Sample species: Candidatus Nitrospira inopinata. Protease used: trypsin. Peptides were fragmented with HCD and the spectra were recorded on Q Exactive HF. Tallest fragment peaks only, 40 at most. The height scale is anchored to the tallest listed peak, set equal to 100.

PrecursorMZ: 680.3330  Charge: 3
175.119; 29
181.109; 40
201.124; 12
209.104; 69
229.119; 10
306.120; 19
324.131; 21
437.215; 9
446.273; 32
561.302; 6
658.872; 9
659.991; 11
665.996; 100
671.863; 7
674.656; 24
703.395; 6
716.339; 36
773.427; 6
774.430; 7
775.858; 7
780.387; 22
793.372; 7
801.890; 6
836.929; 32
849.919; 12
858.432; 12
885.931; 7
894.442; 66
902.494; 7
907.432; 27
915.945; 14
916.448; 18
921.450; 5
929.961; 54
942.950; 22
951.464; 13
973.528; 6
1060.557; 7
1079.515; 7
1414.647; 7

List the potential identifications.
- HADLK[Carbamyl]GFMYSREDVTAR 0.90

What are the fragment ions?
175.119 -> y_1; 446.273 -> y_4; 561.302 -> y_5; 716.339 -> y_12++; 801.890 -> y_13++; 858.432 -> y_14++; 915.945 -> y_15++; 951.464 -> y_16++; 209.104 -> b_2; 324.131 -> b_3; 437.215 -> b_4; 916.448 -> y_8-NH3; 1079.515 -> y_9-NH3; 1414.647 -> y_12-NH3; 793.372 -> y_13-NH3++; 849.919 -> y_14-NH3++; 907.432 -> y_15-NH3++; 942.950 -> y_16-NH3++; 306.120 -> b_3-H2O; 181.109 -> a_2; 674.656 -> parent-NH3+++; 201.124 -> internal VT; 229.119 -> internal DL

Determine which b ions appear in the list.
b2, b3 and b4.

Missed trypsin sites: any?
Yes; the enzyme missed 1, after R11.

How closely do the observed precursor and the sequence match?
By calculation the m/z is 680.3303, which means an error of +4.0 ppm.

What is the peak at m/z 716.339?
The annotation at m/z 716.339 is y_12++, which stands for the last 12 residues (GFMYSREDVTAR), charge 2+.